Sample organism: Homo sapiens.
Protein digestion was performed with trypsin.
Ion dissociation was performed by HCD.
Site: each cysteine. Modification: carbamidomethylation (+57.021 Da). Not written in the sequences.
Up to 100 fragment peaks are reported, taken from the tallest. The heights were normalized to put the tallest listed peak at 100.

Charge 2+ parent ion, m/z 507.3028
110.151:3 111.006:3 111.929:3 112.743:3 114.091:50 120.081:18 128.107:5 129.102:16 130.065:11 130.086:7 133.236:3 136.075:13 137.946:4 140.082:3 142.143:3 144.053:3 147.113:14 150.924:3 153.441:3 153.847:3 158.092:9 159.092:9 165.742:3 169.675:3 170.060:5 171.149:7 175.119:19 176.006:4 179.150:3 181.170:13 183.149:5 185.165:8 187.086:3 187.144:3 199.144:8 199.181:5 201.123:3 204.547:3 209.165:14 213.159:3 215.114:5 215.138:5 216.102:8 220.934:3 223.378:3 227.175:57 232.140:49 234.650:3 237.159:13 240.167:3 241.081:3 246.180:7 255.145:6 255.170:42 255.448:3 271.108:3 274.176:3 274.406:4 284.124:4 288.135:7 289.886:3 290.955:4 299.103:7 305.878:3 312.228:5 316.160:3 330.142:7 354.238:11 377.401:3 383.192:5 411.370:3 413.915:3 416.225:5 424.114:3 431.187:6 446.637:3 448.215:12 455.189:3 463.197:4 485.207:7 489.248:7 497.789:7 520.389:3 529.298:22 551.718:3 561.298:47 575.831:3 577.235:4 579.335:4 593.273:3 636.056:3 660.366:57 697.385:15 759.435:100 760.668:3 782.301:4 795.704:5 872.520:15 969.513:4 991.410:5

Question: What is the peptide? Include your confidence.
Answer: [Acetyl]-VIVVITDGR 0.99

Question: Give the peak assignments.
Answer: 114.091 is a1, 158.092 is y1-NH3, 171.149 is internal-VV-CO, 175.119 is y1, 185.165 is internal-IV-CO, 187.144 is internal-IT-CO, 199.144 is internal-VV, 213.159 is internal-IV, 215.114 is y2-NH3, 215.138 is internal-IT, 227.175 is a2, 232.140 is y2, 237.159 is b2-H2O, 255.170 is b2, 312.228 is internal-IVV, 330.142 is y3-NH3, 354.238 is b3, 431.187 is y4-NH3, 448.215 is y4, 561.298 is y5, 660.366 is y6, 759.435 is y7, 872.520 is y8

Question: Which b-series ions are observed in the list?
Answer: b2 and b3.

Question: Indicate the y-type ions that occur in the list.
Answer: y1, y2, y4, y5, y6, y7 and y8.